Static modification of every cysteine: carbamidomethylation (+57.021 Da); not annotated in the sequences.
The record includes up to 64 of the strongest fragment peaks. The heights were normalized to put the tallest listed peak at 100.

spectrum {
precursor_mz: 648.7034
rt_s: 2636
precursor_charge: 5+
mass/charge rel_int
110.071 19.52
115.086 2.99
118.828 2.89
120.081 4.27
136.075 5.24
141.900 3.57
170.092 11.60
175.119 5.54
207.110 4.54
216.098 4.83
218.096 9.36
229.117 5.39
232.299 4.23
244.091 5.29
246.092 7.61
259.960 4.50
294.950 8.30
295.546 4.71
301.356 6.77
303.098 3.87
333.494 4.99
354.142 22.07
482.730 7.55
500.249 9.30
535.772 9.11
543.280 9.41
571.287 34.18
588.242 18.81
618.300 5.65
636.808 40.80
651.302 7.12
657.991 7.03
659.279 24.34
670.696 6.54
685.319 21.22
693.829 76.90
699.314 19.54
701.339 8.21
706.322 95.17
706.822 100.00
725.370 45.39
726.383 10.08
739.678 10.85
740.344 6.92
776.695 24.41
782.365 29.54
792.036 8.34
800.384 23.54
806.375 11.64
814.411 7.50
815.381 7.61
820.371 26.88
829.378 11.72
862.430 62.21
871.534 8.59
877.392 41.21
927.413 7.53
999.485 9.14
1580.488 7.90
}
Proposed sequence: SEHYAAPQLHGYGPMNVNMAAHHGAGAFFR at M+1 - 90%
Elemental formula: C144H204N44O39S2 | Monoisotopic mass: 3237.4774 Da | Share of listed intensity explained: 70% | Cleavages seen: 14 of 29 | Source protein: Zinc finger protein ZIC 1 (ZIC1, Q15915) | Stretches of unproven order: S1-H3, Y4-A5, P7-G13, P14-M15, G24-F29
Fragment ions: H immonium at 110.07 | F immonium at 120.08 | Y immonium at 136.08 | y1 at 175.12 | internal MN-28 at 218.10 | internal MN at 246.09 | b3 at 354.14 | y9(2+) at 500.25 | y10(2+) at 535.77 | y11(2+) at 571.29 | b5 at 588.24 | y12(2+) at 636.81 | b6 at 659.28 | y13-17(2+) at 685.32 | y13(2+) at 693.83 | b13(2+) at 706.32 | b13(2+) iso1 at 706.82 | y7 at 725.37 | y15(2+) at 800.38 | b15(2+) at 820.37 | y8 at 862.43 | b16(2+) at 877.39 | y9 at 999.49

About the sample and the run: Species: Homo sapiens. The protein sample was treated with trypsin for digestion. Dissociation method: HCD.